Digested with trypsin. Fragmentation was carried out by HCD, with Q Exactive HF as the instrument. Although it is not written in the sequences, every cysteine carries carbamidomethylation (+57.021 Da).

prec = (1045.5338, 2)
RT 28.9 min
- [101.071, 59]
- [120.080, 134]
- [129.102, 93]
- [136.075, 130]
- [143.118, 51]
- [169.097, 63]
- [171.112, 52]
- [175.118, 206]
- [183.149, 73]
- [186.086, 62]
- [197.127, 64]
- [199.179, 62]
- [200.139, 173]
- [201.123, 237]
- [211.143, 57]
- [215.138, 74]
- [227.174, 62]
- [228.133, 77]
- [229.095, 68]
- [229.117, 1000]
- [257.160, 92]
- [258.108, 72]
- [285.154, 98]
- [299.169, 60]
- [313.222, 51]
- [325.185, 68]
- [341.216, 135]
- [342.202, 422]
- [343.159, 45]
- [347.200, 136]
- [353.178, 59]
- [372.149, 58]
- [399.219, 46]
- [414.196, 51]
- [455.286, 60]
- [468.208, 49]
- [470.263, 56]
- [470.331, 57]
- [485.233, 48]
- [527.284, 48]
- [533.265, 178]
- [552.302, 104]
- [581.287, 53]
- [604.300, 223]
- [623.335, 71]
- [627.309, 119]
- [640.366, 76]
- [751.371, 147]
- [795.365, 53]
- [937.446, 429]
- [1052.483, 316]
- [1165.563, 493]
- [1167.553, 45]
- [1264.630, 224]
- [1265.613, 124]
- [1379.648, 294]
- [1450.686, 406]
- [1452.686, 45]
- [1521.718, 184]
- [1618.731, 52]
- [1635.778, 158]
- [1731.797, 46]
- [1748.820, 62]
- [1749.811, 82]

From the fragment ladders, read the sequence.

The precursor sits at m/z 1045.5338 with charge 2+, so the neutral mass is 2089.053 Da.

The y ions, taken from the C-terminus, build up from water plus a proton (19.018):
y1 175.118: +156.100 = R
y3 347.200: +172.082 = a gap (could be A + T, in either order)
y ion 533.265: +186.065 = a gap (could be W, or A + D, or E + G, in either order)
y ion 604.300: +71.035 = A
y ion 751.371: +147.071 = F
y ion 937.446: +186.075 = W
y ion 1052.483: +115.037 = D
y ion 1165.563: +113.080 = L/I
y ion 1264.630: +99.067 = V
y ion 1379.648: +115.018 = D
y ion 1450.686: +71.038 = A
y ion 1521.718: +71.032 = A
y ion 1635.778: +114.060 = N
MH+ - last y ion: 454.28 = a gap, not read here

From the N-terminus, the b series, with one proton (1.007) as its origin:
b2 229.117: +228.110 = a gap (could be D + L/I, or E + V, or M + P, in either order)
b3 342.202: +113.085 = L/I
b4 455.286: +113.084 = L/I
b6 640.366: +185.080 = a gap (could be A + N, or G + Q, in either order)

Partial sequence: [228.110 Da]LLNAADVLDWFA[186.065 Da][172.082 Da]R. Read L as L or I.

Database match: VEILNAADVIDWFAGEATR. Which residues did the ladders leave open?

228.110 Da is VE, whose residues add up to 228.111.
186.065 Da is GE, whose residues add up to 186.064.
172.082 Da is AT, whose residues add up to 172.085.
Total: 2089.048 Da calculated, 2089.053 Da from the precursor.

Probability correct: 99%
Assigned peaks: {"imm F": 120.080, "y1": 175.118, "NA internal": 186.086, "IL-28 internal": 199.179, "LN-28 internal": 200.139, "a2": 201.123, "IL internal": 227.174, "LN internal": 228.133, "b2": 229.117, "AAD internal": 258.108, "LNA internal": 299.169, "ILN internal": 341.216, "b3": 342.202, "y3": 347.200, "NAAD internal": 372.149, "ADVI internal": 399.219, "b4": 455.286, "y5": 533.265, "b5-17": 552.302, "y6": 604.300, "b6-17": 623.335, "b6": 640.366, "y7": 751.371, "y8": 937.446, "y9": 1052.483, "y10": 1165.563, "y11": 1264.630, "y12": 1379.648, "y13": 1450.686, "y14": 1521.718, "y15-17": 1618.731, "y15": 1635.778}